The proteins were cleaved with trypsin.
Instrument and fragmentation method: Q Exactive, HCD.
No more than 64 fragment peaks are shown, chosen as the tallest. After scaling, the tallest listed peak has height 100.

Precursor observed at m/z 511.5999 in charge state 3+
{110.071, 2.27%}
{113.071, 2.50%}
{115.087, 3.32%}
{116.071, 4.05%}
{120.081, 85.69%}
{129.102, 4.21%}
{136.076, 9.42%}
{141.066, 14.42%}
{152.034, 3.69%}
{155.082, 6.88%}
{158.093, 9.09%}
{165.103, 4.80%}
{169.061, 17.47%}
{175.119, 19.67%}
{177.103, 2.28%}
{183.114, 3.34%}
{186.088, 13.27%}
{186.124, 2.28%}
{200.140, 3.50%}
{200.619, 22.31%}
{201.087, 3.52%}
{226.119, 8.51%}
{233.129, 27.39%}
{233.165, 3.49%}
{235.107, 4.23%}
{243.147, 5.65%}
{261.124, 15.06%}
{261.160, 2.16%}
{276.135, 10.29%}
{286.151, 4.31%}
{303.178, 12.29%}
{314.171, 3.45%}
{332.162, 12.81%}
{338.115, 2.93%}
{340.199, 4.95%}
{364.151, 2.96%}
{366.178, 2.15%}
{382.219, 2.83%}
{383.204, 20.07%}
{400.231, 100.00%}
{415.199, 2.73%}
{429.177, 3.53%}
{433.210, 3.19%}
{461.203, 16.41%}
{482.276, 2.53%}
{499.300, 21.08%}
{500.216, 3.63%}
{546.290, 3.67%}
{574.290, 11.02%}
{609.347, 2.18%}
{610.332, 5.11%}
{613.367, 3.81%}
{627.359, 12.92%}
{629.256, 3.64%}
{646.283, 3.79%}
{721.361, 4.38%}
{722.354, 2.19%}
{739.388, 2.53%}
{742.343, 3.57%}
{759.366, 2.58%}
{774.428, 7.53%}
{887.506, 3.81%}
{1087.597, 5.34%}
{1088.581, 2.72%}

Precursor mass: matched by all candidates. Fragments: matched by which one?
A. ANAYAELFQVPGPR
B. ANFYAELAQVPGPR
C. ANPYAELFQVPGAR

Candidate C: ANPYAELFQVPGAR. Compare the matched b and y ions: 3 for A, 3 for B and 12 for C.

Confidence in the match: 99%
Peak annotations: 400.231 is y4, 120.081 is Imm-F, 233.129 is int. PY-CO, 200.619 is y4^2, 499.300 is y5, 383.204 is y4-NH3, 175.119 is y1, 169.061 is b2-NH3, 461.203 is int. PYAE, 261.124 is int. PY, 186.088 is b2, 627.359 is y6, 332.162 is int. PYA, 303.178 is y3, 574.290 is int. PYAEL, 276.135 is int. FQ, 136.076 is Imm-Y, 158.093 is a2, 226.119 is int. PGA, 774.428 is y7, 155.082 is int. PG, 1087.597 is y10, 610.332 is y6-NH3, 721.361 is int. PYAELF, 286.151 is y3-NH3, 235.107 is int. YA, 887.506 is y8, 646.283 is b6, 629.256 is b6-NH3, 500.216 is b5-NH3, 742.343 is b7-NH3, 429.177 is b4-NH3, 201.087 is int. AE, 233.165 is int. LF-CO, 314.171 is int. AEL, 364.151 is int. YAE, 382.219 is y4-H2O, 759.366 is b7, 482.276 is y5-NH3, 261.160 is int. LF